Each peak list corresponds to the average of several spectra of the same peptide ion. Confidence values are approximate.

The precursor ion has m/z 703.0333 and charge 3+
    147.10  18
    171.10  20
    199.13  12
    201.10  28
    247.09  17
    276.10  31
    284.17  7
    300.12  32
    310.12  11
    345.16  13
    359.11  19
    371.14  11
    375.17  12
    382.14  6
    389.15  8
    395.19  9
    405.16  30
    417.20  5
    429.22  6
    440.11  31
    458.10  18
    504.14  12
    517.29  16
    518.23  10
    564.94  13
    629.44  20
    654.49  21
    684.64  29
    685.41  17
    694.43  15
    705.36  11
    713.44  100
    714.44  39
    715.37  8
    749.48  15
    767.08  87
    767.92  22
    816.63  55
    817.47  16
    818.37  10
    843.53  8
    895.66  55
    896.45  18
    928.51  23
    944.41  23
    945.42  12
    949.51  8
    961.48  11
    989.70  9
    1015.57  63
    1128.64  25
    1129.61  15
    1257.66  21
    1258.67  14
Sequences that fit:
  EGMSAVFQEISSKPVTAGLR (0.99)
Mods: none; Formula: C91H151N25O30S; Bond coverage: 12 of 19
Explained peaks:
345.16	y3
517.29	y5
713.44	y7
928.51	y9
1015.57	y10
1128.64	y11
564.94	y11++
1257.66	y12
629.44	y12++
767.08	y14++
816.63	y15++
895.66	y17++
989.70	y19++
405.16	b4
300.12	b3-H2O
458.10	b5-H2O
961.48	y18++ or b9-H2O
714.44	y7 13C
1129.61	y11 13C
1258.67	y12 13C

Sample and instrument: Species sampled: Zea mays. The method of fragmentation was HCD. The fragment scans are low resolution (about ±0.5 m/z).